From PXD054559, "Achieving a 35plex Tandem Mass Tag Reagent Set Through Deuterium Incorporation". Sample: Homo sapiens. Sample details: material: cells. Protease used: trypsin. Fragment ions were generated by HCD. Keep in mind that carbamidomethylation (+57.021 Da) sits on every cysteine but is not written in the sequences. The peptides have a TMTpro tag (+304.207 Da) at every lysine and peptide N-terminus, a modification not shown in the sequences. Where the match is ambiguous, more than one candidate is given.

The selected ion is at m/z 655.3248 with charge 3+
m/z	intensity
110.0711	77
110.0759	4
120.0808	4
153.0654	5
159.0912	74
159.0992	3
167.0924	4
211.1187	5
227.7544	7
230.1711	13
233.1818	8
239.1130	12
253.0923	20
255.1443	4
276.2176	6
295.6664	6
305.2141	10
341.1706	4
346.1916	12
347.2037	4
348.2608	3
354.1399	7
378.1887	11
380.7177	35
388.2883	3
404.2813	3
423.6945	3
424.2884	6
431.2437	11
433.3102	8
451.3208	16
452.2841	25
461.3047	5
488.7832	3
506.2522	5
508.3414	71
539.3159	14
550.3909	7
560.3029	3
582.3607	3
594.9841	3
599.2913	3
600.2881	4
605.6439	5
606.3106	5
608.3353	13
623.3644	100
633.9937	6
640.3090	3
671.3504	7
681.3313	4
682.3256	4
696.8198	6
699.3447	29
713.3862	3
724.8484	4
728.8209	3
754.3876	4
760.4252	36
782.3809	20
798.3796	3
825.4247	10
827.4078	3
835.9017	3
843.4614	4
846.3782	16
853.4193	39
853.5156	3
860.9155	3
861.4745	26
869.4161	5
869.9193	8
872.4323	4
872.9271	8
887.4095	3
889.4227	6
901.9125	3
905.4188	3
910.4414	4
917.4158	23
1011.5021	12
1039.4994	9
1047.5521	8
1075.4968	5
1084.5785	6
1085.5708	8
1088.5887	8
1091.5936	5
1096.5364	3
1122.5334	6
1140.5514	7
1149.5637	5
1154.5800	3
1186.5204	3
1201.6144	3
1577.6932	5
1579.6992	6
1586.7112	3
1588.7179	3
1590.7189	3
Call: FSCM(ox)AWTHDGK
Probability: 99%
Other contenders: -
Monoisotopic mass: 1962.9577 Da
Error: -2.6 ppm
Matched intensity: 69%
Backbone bonds with an ion: 10 of 10
Protein: Prolyl endopeptidase (PREP, P48147)
Neutral mass: 1962.953 Da
Order taken from the database: none
Fragment ions:
mz,ion
110.07,H immonium
120.08,F immonium
159.09,W immonium
211.12,internal-TH-CO
239.11,internal-TH
253.09,internal-HD
305.21,cleaved tag
354.14,internal-THD
380.72,y4^2+
424.29,a1
431.24,y5^2+
433.31,y1-H2O
451.32,y1
452.28,b1
508.34,y2
539.32,b2
623.36,y3
633.99,parent-CH4SO^3+
671.35,a3
681.33,b3-H2O
699.34,b3
728.82,b9^2+
760.43,y4
782.38,b4-CH4SO
843.46,y5-H2O
846.38,b4
853.42,b5-CH4SO
861.47,y5
889.42,a5
917.42,b5
1039.50,b6-CH4SO
1047.55,y6
1140.55,b7-CH4SO
1186.52,b7-H2O